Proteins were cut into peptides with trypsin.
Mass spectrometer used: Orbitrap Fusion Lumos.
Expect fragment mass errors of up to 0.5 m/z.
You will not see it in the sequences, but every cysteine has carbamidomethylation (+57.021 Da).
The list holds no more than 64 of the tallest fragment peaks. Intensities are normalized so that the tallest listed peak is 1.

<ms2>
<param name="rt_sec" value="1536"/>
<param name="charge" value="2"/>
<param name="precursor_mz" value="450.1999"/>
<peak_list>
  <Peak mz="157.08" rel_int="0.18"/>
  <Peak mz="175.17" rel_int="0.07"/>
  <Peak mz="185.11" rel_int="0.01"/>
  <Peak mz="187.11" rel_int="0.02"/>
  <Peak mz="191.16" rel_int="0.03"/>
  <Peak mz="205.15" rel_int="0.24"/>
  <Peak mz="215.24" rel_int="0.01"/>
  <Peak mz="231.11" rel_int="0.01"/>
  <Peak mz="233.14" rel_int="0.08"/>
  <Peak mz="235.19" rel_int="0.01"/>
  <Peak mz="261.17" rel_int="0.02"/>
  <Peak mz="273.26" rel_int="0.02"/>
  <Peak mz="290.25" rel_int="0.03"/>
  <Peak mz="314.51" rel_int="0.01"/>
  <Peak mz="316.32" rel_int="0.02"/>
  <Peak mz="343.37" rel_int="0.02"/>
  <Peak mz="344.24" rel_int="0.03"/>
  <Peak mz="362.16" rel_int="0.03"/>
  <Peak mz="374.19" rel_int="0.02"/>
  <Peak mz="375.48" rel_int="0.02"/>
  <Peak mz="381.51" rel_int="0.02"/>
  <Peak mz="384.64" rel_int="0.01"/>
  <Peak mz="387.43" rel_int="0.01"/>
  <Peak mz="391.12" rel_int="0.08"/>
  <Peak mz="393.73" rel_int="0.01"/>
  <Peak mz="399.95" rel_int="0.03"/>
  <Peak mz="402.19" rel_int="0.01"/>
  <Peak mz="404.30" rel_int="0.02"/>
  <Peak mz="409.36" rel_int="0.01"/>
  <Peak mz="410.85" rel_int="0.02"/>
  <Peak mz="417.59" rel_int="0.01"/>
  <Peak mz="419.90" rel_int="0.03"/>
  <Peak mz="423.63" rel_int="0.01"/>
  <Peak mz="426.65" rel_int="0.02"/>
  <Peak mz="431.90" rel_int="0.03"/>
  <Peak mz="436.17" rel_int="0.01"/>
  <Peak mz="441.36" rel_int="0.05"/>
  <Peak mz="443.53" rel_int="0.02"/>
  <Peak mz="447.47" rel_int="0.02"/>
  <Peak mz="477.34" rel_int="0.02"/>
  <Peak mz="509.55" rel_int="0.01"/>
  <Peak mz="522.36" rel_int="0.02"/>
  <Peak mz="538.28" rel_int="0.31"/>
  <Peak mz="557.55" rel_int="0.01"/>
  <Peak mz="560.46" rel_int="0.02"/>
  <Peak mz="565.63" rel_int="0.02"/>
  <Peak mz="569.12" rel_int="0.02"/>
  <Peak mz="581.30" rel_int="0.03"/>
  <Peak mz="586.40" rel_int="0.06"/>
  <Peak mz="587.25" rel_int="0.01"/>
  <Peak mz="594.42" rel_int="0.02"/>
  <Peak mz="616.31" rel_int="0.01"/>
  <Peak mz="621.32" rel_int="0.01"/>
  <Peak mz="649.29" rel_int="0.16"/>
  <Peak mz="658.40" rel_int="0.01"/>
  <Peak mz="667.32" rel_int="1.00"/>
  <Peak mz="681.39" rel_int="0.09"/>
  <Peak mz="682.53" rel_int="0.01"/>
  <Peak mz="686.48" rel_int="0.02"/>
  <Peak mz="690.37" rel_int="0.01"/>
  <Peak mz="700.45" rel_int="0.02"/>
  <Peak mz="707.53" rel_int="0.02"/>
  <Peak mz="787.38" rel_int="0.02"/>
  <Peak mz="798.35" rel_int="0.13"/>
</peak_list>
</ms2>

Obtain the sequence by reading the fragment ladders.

Precursor record: m/z 450.1999 | charge 2+ | neutral mass 898.385 Da.

Beginning at water plus a proton (19.018), read the y ions from the C-terminus:
y1 175.17: +156.15 = R
y2 290.25: +115.08 = D
y3 391.12: +100.87 = T
y4 538.28: +147.16 = F
y5 667.32: +129.04 = E
y6 798.35: +131.03 = M
From the end of the y ladder to the whole peptide (MH+): 101.04 = T

b ladder, read from the N-terminal end, beginning with a proton (1.007):
b2 233.14: +232.13 = a gap consistent with M + T
b3 362.16: +129.02 = E

The assignment is TMEFTDR, and calculation gives its mass as 898.385 Da.

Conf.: 99%
What each peak is:
mz,ion
667.32,y5+
538.28,y4+
205.15,a2+
157.08,y1-H2O+
649.29,y5-H2O+
798.35,y6+
233.14,b2+
391.12,y3+
175.17,y1+
441.36,parent-H2O++
290.25,y2+
344.24,b3-H2O+
362.16,b3+